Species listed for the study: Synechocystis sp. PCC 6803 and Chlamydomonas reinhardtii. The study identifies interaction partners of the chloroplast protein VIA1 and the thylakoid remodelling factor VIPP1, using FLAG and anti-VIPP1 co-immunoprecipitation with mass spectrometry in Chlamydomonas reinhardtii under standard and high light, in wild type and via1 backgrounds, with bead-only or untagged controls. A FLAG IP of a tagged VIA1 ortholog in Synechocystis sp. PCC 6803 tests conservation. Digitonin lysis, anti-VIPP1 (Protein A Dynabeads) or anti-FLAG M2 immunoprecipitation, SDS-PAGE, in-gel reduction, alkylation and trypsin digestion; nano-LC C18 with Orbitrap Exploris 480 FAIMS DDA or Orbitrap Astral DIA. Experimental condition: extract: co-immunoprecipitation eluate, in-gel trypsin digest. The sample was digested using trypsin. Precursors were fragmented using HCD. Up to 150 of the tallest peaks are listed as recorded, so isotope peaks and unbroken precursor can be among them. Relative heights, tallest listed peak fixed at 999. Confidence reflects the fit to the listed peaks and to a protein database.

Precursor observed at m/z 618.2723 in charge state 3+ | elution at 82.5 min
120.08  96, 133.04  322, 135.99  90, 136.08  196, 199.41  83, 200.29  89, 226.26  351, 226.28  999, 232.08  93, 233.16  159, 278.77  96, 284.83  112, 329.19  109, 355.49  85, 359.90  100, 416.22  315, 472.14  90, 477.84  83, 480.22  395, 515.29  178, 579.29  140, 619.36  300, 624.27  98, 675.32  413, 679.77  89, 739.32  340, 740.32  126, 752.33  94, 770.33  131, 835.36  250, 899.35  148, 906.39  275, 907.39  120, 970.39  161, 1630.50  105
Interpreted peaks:
ion	m/z
immonium F	120.08
immonium C(cam)	133.04
immonium Y	136.08
a2	233.16
y3-CH4SO	329.19
y4-CH4SO	416.22
y4	480.22
y5-CH4SO	515.29
y5	579.29
y6-CH4SO	675.32
y6	739.32
y6 iso1	740.32
b7	770.33
y7-CH4SO	835.36
y7	899.35
y8-CH4SO	906.39
y8-CH4SO iso1	907.39
y8	970.39
Suggested sequence: LFGSDYSIAC[Carbamidomethyl]C[Carbamidomethyl]VSAM[Oxidation]R, 0.90
PTMs: carbamidomethylation on C10, carbamidomethylation on C11 and oxidation on M15
Formula: C77H121N21O26S3
Monoisotopic mass: 1851.7954 Da
Cleavages seen: 6 of 15
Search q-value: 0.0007
Precursor neutral mass: 1851.795 Da